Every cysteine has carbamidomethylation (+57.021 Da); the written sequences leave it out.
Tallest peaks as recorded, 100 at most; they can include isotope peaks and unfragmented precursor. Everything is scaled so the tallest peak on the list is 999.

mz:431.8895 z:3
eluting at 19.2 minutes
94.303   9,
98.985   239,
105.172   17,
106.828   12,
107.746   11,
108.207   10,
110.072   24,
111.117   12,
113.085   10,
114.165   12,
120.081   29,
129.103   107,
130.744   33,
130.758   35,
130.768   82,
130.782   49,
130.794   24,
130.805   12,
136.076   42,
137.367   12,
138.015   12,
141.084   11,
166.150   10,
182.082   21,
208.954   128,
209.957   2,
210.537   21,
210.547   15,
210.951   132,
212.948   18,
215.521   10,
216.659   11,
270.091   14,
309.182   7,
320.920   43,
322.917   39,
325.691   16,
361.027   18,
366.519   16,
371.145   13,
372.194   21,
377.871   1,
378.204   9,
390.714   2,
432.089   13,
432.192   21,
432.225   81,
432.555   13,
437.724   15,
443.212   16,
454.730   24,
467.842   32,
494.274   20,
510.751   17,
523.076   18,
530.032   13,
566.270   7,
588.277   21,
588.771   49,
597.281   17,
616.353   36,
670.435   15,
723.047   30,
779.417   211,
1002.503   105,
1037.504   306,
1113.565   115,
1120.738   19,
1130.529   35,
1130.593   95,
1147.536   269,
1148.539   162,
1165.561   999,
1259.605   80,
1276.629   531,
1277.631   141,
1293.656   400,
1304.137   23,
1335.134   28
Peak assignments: 182.082: y1, 494.274: y4, 325.691: y5++, 779.417: y6, 454.730: y7++, 1037.504: y8, 1165.561: y9, 120.081: b2-H2O++, 1293.656: precursor, 136.076: Imm-Y
Best candidate: KQEEERGRVY
Reliability: 99%
Elemental formula: C54H88N18O19; Mass error: -0.5 ppm; Cleavages seen: 7 of 9; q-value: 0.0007; Protein: Cytospin-A (SPECC1L, Q69YQ0); Location: 799-808; Order not shown by the fragments: G7-V9

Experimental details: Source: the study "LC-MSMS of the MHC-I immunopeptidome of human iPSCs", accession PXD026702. The biological source of the sample is Homo sapiens. The spectra come from peptides that were not subjected to protease digestion. The mass spectrometer used for acquisition was Q Exactive HF.